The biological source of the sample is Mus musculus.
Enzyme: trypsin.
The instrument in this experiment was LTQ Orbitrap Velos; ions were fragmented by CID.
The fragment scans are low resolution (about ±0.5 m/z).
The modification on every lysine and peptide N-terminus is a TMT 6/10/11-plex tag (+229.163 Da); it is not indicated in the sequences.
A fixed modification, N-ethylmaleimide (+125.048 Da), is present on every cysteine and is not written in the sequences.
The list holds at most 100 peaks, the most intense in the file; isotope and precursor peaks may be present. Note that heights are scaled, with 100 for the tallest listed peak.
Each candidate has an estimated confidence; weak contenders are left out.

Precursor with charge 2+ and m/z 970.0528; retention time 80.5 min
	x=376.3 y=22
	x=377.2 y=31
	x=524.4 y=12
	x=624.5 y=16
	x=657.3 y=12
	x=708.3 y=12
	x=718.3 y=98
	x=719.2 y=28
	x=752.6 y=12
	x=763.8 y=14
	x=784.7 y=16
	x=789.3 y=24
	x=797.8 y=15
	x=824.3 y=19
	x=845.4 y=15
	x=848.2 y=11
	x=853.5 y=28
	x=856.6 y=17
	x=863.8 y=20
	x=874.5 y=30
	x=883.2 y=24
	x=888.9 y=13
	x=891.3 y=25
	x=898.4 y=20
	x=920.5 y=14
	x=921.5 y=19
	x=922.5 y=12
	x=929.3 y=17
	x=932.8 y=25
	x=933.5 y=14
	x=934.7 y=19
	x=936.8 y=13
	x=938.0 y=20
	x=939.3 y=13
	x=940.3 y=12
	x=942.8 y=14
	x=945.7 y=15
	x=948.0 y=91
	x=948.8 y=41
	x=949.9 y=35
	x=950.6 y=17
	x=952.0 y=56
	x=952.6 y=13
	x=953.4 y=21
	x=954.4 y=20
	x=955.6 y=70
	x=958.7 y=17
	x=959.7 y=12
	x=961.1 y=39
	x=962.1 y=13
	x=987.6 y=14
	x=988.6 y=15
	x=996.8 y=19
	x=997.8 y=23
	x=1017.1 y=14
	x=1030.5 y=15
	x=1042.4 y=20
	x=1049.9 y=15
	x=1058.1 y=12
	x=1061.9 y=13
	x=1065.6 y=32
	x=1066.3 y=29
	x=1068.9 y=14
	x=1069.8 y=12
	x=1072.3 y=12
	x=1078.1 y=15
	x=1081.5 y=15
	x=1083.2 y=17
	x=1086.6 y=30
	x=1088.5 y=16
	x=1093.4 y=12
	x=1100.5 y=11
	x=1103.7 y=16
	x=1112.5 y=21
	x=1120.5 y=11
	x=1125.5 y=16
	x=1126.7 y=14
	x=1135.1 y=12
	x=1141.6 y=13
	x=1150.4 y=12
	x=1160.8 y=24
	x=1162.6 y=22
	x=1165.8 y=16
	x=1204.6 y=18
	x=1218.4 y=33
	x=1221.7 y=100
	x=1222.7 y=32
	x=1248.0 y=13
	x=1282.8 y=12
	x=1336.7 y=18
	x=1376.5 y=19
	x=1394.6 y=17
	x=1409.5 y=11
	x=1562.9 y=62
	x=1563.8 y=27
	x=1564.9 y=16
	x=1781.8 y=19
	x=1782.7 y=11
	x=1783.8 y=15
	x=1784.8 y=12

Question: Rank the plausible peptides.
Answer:
* FPEDGVVITQTFK (very likely)
* FPEDGVIVTQTFK (long shot)

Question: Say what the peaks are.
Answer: 376.3 [y_1], 377.2 [b_1], 624.5 [y_3], 718.3 [b_4], 719.2 [b_4+i], 853.5 [y_5], 874.5 [b_6], 961.1 [parent-H2O(2+)], 1065.6 [y_7], 1086.6 [b_8], 1221.7 [y_9], 1222.7 [y_9+i], 1336.7 [y_10], 1562.9 [y_12]

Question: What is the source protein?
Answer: Membrane-bound transcription factor site-1 protease (Mbtps1, Q9WTZ2), residues 796 to 808; number of other genes with the same peptide: 1.

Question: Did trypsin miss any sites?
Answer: No.